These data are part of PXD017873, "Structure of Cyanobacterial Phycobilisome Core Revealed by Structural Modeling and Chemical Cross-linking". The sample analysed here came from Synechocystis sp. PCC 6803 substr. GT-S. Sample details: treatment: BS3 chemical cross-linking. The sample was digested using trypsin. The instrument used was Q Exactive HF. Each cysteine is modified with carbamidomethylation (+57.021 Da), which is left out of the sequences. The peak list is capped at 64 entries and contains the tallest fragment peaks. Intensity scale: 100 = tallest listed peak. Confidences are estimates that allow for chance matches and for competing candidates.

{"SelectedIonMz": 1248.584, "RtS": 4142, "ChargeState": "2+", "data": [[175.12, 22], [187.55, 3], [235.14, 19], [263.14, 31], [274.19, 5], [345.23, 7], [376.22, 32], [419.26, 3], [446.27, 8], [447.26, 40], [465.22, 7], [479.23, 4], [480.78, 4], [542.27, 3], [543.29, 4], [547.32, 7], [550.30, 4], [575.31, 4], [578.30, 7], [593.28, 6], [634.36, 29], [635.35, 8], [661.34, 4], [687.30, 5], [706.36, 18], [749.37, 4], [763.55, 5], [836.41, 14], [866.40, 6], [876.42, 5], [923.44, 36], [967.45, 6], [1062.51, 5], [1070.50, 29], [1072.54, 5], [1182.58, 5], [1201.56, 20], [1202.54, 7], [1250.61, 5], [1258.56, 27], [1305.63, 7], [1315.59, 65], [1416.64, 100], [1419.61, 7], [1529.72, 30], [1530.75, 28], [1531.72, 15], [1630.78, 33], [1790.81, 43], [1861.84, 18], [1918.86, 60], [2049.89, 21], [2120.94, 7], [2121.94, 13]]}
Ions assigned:
175.12: y1 +R
274.19: y2 +V
345.23: y3 +A
446.27: y4 +T
547.32: y5 +T
634.36: y6 +S
749.37: y7 +D
836.41: y8 +S
923.44: y9 +S
1070.50: y10 +F
1201.56: y11 +M
1258.56: y12 +G
1315.59: y13 +G
1416.64: y14 +T
1529.72: y15 +I
1630.78: y16 +T
1790.81: y17 +C
1861.84: y18 +A
1918.86: y19 +G
2049.89: y20 +M
2120.94: y21 +A
263.14: b2 +YV
376.22: b3 +I
447.26: b4 +A
578.30: b5 +M
706.36: b7 +GA
866.40: b8 +C
967.45: b9 +T
1062.51: b10-H2O
235.14: a2
419.26: a4
550.30: a5
2121.94: y21 M+1
What it could be: {"YVIAMGACTITGGMFSSDSTTAVR": "high"}
Monoisotopic mass: 2495.1495 Da | Matched intensity: 84% | Backbone bonds with an ion: 22 of 23 | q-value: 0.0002 | Source protein: NAD(P)H-quinone oxidoreductase subunit K 1 (ndhK1, P19050) | Protein positions: 120-143 | Order taken from the database: Y1-V2